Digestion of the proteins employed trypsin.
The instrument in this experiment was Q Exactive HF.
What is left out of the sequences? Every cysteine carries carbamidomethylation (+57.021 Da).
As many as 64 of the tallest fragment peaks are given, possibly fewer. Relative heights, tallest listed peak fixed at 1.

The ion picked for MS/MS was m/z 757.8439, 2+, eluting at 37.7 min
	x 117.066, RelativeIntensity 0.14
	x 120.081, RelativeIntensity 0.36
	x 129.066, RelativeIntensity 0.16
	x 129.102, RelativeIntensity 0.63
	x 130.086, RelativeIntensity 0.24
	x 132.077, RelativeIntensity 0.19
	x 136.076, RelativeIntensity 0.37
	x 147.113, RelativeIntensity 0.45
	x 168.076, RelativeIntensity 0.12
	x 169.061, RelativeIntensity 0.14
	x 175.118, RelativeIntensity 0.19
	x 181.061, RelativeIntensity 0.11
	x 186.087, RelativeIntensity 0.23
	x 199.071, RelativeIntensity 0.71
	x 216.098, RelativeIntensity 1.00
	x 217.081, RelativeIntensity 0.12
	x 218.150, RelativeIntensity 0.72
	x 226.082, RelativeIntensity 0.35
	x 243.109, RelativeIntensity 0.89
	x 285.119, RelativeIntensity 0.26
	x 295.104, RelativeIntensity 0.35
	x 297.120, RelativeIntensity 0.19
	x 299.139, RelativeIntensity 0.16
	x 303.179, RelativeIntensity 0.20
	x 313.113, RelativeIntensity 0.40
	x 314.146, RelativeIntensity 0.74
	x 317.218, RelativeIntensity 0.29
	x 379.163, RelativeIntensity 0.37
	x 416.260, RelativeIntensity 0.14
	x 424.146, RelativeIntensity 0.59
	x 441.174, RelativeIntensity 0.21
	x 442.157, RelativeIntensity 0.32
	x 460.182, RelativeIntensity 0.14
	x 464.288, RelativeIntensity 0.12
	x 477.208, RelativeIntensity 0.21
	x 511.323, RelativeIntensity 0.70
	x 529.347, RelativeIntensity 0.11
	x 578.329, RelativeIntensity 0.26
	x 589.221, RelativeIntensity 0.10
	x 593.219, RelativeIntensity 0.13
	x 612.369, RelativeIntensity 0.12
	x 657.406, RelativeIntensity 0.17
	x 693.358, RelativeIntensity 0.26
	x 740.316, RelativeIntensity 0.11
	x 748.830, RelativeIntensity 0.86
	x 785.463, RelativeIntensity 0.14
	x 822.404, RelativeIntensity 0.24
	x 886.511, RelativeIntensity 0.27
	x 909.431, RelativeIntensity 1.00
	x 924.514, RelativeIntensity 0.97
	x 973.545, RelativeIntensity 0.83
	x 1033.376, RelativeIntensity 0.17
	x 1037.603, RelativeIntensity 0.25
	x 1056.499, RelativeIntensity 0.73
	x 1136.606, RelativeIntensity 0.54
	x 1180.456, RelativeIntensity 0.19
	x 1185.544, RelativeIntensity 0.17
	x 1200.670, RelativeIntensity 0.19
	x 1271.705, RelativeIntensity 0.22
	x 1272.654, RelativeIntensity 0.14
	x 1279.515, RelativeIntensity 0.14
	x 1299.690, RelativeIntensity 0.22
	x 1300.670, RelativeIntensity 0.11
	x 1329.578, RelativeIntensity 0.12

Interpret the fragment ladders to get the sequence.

The precursor sits at m/z 757.8439 with charge 2+, so the neutral mass is 1513.673 Da.

y fragments, read from the C-terminus, starting with one water and one proton (19.018):
y1 147.113: +128.095 = K
y2 218.150: +71.037 = A
y3 317.218: +99.068 = V
y4 464.288: +147.070 = F
y5 578.329: +114.041 = N
y6 693.358: +115.029 = D
y7 822.404: +129.046 = E
y8 909.431: +87.027 = S
y9 1056.499: +147.068 = F
y10 1185.544: +129.045 = E
Interval from the last y ion to the full peptide (MH+): 329.14 = an open gap

Stepping through the b ions from the N-terminus, beginning from a proton (1.007):
b2 186.087: +185.080 = a gap (could be A + N, or G + Q, in either order)
b3 243.109: +57.022 = G

b 243.109 plus y 1185.544 differs from the neutral mass plus two protons by 87.03 = S

Reading, N- to C-terminus: <gap 185.080>GSEFSEDNFVAK (unresolved stretches are given as masses).

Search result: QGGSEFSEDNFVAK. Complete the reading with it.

- QG: calculated 185.080, observed 185.080
Its calculated mass is 1513.669 Da, and the precursor gives 1513.673.

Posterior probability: 0.99
Ions assigned: {"Imm-F": 120.081, "y1-H2O": 129.102, "y1-NH3": 130.086, "y1": 147.113, "b2-H2O": 168.076, "b2-NH3": 169.061, "b2": 186.087, "internal SE-H2O": 199.071, "internal SE": 217.081, "y2": 218.150, "b3-NH3": 226.082, "b3": 243.109, "b4-NH3": 313.113, "y3": 317.218, "b5-H2O": 441.174, "b5-NH3": 442.157, "y4": 464.288, "y5": 578.329, "b6-NH3": 589.221, "y6": 693.358, "parent-H2O²⁺": 748.830, "y7": 822.404, "y8": 909.431, "y9": 1056.499, "b11-H2O": 1180.456, "y10": 1185.544, "b12-H2O": 1279.515}